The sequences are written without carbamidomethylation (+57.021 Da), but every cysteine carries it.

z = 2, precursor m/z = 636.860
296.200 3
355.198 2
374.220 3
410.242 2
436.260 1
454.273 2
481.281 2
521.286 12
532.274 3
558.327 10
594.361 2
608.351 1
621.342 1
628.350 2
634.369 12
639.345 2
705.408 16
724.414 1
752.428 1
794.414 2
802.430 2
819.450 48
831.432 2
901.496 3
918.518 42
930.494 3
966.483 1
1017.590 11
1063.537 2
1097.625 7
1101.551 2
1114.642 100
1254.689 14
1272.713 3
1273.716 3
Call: GTPVVNALFAQR
How sure: 99%
Monoisotopic mass: 1271.6986 Da
Intensity explained: 88%
Bonds covered: 9 of 11
Identified fragments: 296.20 [int(PVV)] | 355.20 [b4+] | 374.22 [y3+] | 410.24 [int(PVVN)] | 436.26 [b5-H2O+] | 454.27 [b5+] | 481.28 [int(PVVNA)] | 521.29 [y4+] | 594.36 [int(PVVNAL)] | 608.35 [y11++] | 621.34 [b7-H2O+] | 628.35 [parent-NH3++] | 634.37 [y5+] | 639.35 [b7+] | 705.41 [y6+] | 752.43 [b8+] | 802.43 [y7-NH3+] | 819.45 [y7+] | 901.50 [y8-NH3+] | 918.52 [y8+] | 1017.59 [y9+] | 1097.63 [y10-NH3+] | 1114.64 [y10+] | 1272.71 [parent+] | 1273.72 [parent+ 13C]

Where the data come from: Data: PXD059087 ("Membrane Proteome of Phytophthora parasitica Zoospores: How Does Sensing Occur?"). In terms of species, the sample is from Phytophthora nicotianae. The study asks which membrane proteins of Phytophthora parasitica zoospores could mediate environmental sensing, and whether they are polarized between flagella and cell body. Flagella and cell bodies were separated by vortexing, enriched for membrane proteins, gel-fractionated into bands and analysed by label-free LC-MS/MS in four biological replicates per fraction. Sample conditions: material: zoospore flagella membrane fraction; time: zoospore stage; medium: V8 liquid medium, then 2% water agar for 7 days, zoospores released in water; extract: membrane-enriched (Mem-PER), SDS-PAGE gel band in-gel tryptic digest. Digestion: trypsin. The peptides were measured on timsTOF Pro.